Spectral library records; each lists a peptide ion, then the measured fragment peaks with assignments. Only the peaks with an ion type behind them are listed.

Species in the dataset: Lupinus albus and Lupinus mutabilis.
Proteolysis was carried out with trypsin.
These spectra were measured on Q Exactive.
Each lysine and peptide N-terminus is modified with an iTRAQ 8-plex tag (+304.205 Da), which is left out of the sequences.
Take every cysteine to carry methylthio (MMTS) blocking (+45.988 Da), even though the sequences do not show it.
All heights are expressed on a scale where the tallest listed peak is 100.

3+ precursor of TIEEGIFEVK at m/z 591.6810
305.2129 16 cleaved tag
406.2599 7 b1
451.3184 100 y1
648.3864 10 b3
679.4317 10 y3
777.4304 6 b4
826.4988 11 y4
834.4505 40 b5
919.5407 6 a6
947.5322 23 b6
How sure: near certain, 99%

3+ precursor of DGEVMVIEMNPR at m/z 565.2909
243.1330 13 int(IE)
255.1476 26 y2-NH3
272.1736 30 y2
305.2119 24 cleaved tag
369.1890 7 y3-NH3
386.2165 11 y3
420.2394 34 b1
477.2642 13 b2
578.3089 15 a3
606.3043 100 b3
628.2904 7 y5-H2O
646.2994 66 y5
677.3771 37 a4
705.3721 99 b4
759.3831 86 y6
836.4124 64 b5
858.4500 40 y7
935.4813 21 b6
989.4867 17 y8
How sure: near certain, 99%

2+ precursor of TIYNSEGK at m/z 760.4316
305.2127 47 cleaved tag
406.2604 98 b1
451.3172 45 y1
508.3387 41 y2
519.3444 55 b2
682.4077 34 b3
724.4197 24 y4
751.4234 100 precursor-H2O^2
796.4496 22 b4
838.4567 36 y5
994.5166 13 b6-H2O
1001.5191 61 y6
1012.5202 24 b6
1114.5984 49 y7
How sure: near certain, 99%

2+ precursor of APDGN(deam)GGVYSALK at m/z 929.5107
136.0773 8 Imm-Y
157.0960 4 int(GV)
213.0888 2 int(PD)
305.2112 21 cleaved tag
348.2533 8 a1
376.2485 100 b1
451.3174 38 y1
564.4038 9 y2
588.3284 12 b3
635.4377 6 y3
722.4717 8 y4
741.8865 6 y12^2
760.3799 19 b5
817.4104 3 b6
874.4128 4 b7
885.5355 9 y5
920.4967 8 precursor-H2O^2
973.4869 8 b8
1098.6462 25 y8
1136.5449 5 b9
1213.6630 4 y9
1270.6920 13 y10
1294.6180 3 b11
1407.6921 5 b12
1464.7560 3 y12-H2O
1482.7732 38 y12
How sure: near certain, 99%